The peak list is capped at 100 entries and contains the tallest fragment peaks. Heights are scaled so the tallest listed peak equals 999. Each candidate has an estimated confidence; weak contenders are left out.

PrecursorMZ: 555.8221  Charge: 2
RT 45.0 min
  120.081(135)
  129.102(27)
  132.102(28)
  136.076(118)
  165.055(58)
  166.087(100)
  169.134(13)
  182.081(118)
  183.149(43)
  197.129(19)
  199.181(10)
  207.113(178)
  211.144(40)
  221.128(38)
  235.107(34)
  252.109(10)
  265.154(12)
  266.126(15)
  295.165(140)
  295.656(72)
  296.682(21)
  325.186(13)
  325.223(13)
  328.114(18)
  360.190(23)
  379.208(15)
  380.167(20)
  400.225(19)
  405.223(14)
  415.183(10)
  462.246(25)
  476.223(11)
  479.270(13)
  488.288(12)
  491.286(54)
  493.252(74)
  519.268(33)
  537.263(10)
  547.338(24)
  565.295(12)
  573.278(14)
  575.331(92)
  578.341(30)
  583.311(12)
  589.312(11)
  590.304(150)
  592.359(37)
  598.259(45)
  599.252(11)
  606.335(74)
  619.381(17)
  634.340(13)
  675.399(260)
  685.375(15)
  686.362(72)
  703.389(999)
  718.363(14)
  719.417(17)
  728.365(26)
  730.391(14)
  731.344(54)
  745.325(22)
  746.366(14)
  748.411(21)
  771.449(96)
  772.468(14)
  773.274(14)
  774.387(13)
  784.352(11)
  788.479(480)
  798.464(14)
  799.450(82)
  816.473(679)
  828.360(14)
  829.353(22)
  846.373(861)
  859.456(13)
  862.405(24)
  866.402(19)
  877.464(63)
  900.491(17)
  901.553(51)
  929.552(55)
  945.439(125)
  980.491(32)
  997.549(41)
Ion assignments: 182.08 = y1; 295.17 = y2; 900.49 = y7; 997.55 = y8; 211.14 = b2; 575.33 = b5; 703.39 = b6; 816.47 = b7; 929.55 = b8; 685.38 = b6-H2O; 686.36 = b6-NH3; 798.46 = b7-H2O; 799.45 = b7-NH3; 400.23 = b7-NH3^2+; 183.15 = a2; 547.34 = a5; 788.48 = a7; 325.19 = internal PIN; 379.21 = internal HQI; 380.17 = internal NHQ; 462.25 = internal PINH; 493.25 = internal INHQ; 590.30 = internal PINHQ; 136.08 = immonium Y
Sequences that fit: {"LPINHQIIY": "65%", "IFRGTGALIY": "30%"}
Likely co-fragmented peptide: TFRNPDDVF (2+), giving 166.09 = y1; 265.15 = y2; 405.22 = b3; 519.27 = b4; 731.34 = b6; 846.37 = b7; 862.41 = y7; 945.44 = b8

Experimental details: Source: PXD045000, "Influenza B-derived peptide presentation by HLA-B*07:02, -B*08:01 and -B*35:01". Taxonomy: Homo sapiens. Sample details: strain: C1R.B*35:01; material: B-lymphoblastoid cells; genotype: transfected with HLA-B*35:01; treatment: uninfected; extract: HLA class I peptides immunopurified with W6/32 antibody; fraction: pool 9. Digestion: none; peptides measured without protease treatment. Instrument of acquisition: Q Exactive.